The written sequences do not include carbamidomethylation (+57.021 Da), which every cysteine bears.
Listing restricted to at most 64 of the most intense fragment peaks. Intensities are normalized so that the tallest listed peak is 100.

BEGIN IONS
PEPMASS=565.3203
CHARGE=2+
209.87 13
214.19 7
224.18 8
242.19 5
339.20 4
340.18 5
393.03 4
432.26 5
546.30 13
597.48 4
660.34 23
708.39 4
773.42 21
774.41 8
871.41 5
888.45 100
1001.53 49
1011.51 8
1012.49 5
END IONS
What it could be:
1. KIDLNNASVR (prob. 99%)
Mods: none
Molecular formula: C47H84N16O16
Calculated mass: 1128.6251 Da
Precursor error: +0.8 ppm
Share of listed intensity explained: 84%
Cleavages seen: 6 of 9
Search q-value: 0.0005
Source protein: Photosystem II extrinsic protein U (psbU, P74765)
Position in protein: 59-68
Neutral mass: 1128.626 Da
Order taken from the database: A7-R10
Fragment matches:
432.26: y(4)
546.30: y(5)
660.34: y(6)
773.42: y(7)
888.45: y(8)
1001.53: y(9)
242.19: b(2)
871.41: y(8)-NH3
224.18: b(2)-H2O
339.20: b(3)-H2O
340.18: b(3)-NH3
214.19: a(2)

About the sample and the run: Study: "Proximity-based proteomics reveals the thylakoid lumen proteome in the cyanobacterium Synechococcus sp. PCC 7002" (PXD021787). The study covers Synechococcus sp. and Picosynechococcus sp. PCC 7002. APEX2 proximity labelling was used to map the thylakoid lumen proteome of the cyanobacterium Synechococcus sp. PCC 7002. Biotinylated proteins from cells expressing lumen-targeted PsbU-APEX2 were compared with those from cells expressing cytoplasmic GFP-APEX2 (two independent samples each) by label-free proteomics. Sample conditions: strain: PCC 7002; material: cells; medium: A+ medium, 37 °C, continuous light; treatment: biotin-phenol 2.5 mM 30 min then H2O2 10 mM 1 min (APEX2 labelling); extract: streptavidin enrichment of biotinylated proteins, on-bead trypsin digest. Digestion enzyme: trypsin. Instrument | Q Exactive HF-X. The peak lists were processed by MaxQuant, which moves fragments of known charge to their 1+ m/z.